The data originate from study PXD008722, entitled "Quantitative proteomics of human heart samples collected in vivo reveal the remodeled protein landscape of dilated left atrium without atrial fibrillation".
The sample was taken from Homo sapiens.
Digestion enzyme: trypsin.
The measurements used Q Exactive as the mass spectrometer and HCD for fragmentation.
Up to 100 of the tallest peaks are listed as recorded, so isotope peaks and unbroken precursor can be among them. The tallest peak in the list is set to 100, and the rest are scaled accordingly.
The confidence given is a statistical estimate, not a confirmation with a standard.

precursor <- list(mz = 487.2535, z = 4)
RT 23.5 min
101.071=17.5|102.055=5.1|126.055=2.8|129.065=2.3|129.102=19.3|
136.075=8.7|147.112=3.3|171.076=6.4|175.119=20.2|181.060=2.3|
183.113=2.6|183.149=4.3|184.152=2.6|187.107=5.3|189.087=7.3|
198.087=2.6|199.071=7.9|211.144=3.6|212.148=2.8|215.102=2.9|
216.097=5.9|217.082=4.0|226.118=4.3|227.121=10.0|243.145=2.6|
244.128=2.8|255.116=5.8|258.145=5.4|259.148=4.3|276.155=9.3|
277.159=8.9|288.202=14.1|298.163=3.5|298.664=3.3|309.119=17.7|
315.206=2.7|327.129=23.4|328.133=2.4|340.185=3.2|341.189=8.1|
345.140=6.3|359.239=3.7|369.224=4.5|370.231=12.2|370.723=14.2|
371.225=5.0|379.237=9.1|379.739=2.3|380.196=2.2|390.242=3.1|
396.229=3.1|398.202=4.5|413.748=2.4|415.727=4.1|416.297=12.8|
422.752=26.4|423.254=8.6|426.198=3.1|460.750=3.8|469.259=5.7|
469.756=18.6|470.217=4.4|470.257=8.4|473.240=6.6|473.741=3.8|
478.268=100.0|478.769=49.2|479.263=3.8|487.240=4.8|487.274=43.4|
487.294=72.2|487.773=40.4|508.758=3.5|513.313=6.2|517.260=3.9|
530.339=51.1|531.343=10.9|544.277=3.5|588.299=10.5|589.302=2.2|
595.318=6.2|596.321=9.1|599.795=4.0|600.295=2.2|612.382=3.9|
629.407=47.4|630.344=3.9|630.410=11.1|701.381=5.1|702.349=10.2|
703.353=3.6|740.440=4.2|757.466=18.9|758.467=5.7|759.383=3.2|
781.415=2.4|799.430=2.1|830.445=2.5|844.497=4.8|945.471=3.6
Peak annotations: y1 +R (175.119); y2 +L (288.202); y3 +A (359.239); y6 +NND (702.349); y7 +K (830.445); y7^2 (415.727); y8 +N[+0.9840] (945.471); y8^2 (473.240); y9^2 +A (508.758); y10^2 +A (544.277); b3 +SKV (315.206); b5 +SD (517.260); b6 +L (630.344); y11-NH3^2 (599.795); imm. Q (101.071); y8^2 M+1 (473.741); y11-NH3^2 M+1 (600.295); y6 M+1 (703.353)
Best match: SKVSDLTQAAN[+0.9840]KNNDALR
Estimated probability: 0.90
Mods: deamidation on N11 | Formula: C79H136N26O31 | Calculated mass: 1944.9865 Da | Precursor error: -0.8 ppm | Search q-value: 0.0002 | Source protein: Desmin (DES, P17661)